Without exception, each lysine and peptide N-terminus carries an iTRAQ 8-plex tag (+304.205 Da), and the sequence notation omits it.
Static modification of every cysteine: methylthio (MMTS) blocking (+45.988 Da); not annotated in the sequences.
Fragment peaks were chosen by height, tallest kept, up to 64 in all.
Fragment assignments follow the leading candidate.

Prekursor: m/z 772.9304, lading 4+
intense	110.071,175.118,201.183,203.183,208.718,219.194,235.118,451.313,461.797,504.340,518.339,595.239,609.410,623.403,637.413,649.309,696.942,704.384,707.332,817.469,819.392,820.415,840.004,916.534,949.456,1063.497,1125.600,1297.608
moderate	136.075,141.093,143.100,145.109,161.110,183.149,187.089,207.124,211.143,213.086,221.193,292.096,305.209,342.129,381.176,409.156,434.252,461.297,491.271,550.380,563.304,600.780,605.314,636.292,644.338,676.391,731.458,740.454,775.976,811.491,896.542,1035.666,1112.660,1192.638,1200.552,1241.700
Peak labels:
mz,ion
175.12,y1+ +R
636.29,y5+
707.33,y6+ +A
820.42,y7+ +I
949.46,y8+ +E
1063.50,y9+ +N
1200.55,y10+ +H
600.78,y10++
1297.61,y11+ +P
649.31,y11++
461.80,b3++ +GQK
1035.67,b4+ +I
518.34,b4++
623.40,b6++ +PL
696.94,b7++ +F
740.45,b8++ +S
775.98,b9++ +A
811.49,b10++ +A
840.00,b11++ +G
896.54,b12++ +L
731.46,b8-H2O++
183.15,int(IP-CO)
207.12,int(PH-CO)
211.14,int(IP)
235.12,int(PH)
110.07,imm(H)
305.21,intact tag
Top hit: GQKIPLFSAAGLPHNEIAAQICR - high
Molecular formula: C123[13C]14H226N38[15N]2O36S2
Error: -0.3 ppm
Bonds covered: 16 of 22
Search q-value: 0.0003

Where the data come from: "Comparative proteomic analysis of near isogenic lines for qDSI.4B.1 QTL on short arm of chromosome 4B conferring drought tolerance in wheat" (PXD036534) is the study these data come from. The sample analysed here came from Triticum aestivum. Conditions of this sample: strain: near-isogenic line pair qDSI.4B.1-8; material: flag leaf; time: 7 days after anthesis; fraction: 8. Digestion was done with trypsin. Tandem mass spectra were obtained on Q Exactive HF.